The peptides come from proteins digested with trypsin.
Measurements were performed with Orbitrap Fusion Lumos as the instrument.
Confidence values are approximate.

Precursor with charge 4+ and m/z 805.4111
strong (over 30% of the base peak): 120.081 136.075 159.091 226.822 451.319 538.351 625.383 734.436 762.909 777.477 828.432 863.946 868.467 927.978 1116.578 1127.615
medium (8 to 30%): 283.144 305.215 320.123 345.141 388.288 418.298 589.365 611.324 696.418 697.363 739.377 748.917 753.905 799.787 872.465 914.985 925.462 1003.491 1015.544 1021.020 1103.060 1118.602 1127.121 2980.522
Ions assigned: 451.32 y1 +K(tmtpro) | 538.35 y2 +S | 625.38 y3 +S | 696.42 y4 +A | 868.47 y6 +GD | 1015.54 y7 +F | 345.14 b4 | 1003.49 b10 | 1116.58 b11 +L | 762.91 b15++ | 828.43 b16++ +M | 863.95 b17++ +A | 927.98 b18++ +Q | 1021.02 b19++ +W | 697.36 b14-H2O++ | 753.91 b15-H2O++ | 320.12 int FGD | 611.32 int PPTLMA | 120.08 imm F | 136.08 imm Y | 159.09 imm W | 305.22 whole tag
Ranking: {"ATGDIATVHHLPPTLMAQWYFGDASSK(tmtpro)": 0.99}
Modified residues: a TMTpro tag on K27
Theoretical neutral mass: 3217.6191 Da
Precursor mass error: -1.2 ppm
Matched intensity: 64%
Bond coverage: 14 of 26
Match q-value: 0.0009
Neutral mass: 3217.615 Da
Order not shown by the fragments: A1-D4, I5-H10, P12-L15, G22-D23